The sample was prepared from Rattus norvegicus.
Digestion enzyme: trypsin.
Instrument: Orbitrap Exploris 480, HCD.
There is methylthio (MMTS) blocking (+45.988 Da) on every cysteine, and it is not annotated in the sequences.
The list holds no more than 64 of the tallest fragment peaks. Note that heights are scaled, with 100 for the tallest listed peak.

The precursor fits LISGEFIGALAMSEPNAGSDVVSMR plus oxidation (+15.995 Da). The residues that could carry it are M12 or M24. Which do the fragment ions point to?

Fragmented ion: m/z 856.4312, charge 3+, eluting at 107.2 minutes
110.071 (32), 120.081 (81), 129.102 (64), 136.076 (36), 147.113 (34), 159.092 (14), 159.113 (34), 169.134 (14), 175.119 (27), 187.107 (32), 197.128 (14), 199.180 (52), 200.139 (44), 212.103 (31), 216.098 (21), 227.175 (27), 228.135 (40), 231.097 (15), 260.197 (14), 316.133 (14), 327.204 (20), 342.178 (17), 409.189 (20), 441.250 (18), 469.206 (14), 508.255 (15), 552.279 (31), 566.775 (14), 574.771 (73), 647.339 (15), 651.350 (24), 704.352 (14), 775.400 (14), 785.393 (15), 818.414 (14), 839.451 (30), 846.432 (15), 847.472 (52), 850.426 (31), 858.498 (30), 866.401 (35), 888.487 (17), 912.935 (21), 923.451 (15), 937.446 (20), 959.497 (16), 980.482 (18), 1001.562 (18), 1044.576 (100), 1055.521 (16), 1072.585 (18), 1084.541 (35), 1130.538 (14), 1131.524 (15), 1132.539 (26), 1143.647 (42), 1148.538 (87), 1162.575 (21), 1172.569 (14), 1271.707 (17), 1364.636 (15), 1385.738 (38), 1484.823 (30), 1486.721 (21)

A modification at M24 accounts for y11++ at 574.771, y8 at 866.401 and y11 at 1148.538, whereas one at M12 does not. M24 is the modified position, so the peptide reads LISGEFIGALAMSEPNAGSDVVSM(+15.99)R.

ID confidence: very likely
Interpreted peaks:
- imm. F, 120.08
- y1, 175.12
- a2, 199.18
- int(AGS), 216.10
- b2, 227.18
- y3, 409.19
- y4, 508.26
- y11++, 574.77
- b6, 647.34
- y6-H2O, 704.35
- p-H2O+++, 850.43
- y8, 866.40
- b9, 888.49
- y9, 937.45
- b10, 1001.56
- b11, 1072.59
- y11-CH4SO, 1084.54
- y11-H2O, 1130.54
- y11-NH3, 1131.52
- y11, 1148.54
- y13, 1364.64